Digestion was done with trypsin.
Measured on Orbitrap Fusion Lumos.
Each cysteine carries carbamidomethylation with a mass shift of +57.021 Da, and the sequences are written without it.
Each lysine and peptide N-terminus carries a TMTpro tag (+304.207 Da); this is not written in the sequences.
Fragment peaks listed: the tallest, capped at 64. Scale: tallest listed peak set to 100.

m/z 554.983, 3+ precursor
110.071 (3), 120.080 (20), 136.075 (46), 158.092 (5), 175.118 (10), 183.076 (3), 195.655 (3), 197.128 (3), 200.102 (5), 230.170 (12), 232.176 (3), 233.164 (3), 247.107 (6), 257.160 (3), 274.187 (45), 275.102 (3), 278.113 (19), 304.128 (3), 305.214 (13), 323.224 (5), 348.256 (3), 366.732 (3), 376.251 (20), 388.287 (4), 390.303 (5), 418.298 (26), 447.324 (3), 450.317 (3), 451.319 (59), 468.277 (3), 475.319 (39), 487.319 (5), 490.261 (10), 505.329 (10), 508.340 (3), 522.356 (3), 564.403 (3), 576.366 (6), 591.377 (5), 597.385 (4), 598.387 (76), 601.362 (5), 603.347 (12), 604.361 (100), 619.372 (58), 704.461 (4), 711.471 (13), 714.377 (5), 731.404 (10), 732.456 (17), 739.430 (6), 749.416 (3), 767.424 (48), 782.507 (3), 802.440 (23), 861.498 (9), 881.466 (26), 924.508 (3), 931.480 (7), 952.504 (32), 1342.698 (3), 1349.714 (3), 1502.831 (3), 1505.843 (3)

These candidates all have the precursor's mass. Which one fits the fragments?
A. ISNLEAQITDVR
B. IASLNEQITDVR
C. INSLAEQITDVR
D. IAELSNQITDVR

The answer is A. b and y ions matched to peaks: 12 for A, 7 for B, 9 for C and 6 for D.

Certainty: 99%
Peak identities: 158.09: y1-NH3+; 175.12: y1+; 257.16: y2-NH3+; 274.19: y2+; 305.21: cleaved tag; 390.30: a1+; 418.30: b1+; 487.32: b2-H2O+; 490.26: y4+; 505.33: b2+; 591.38: a3+; 601.36: b3-H2O+; 603.35: y5+; 619.37: b3+; 704.46: a4+; 714.38: y6-NH3+; 731.40: y6+; 732.46: b4+; 802.44: y7+; 861.50: b5+; 931.48: y8+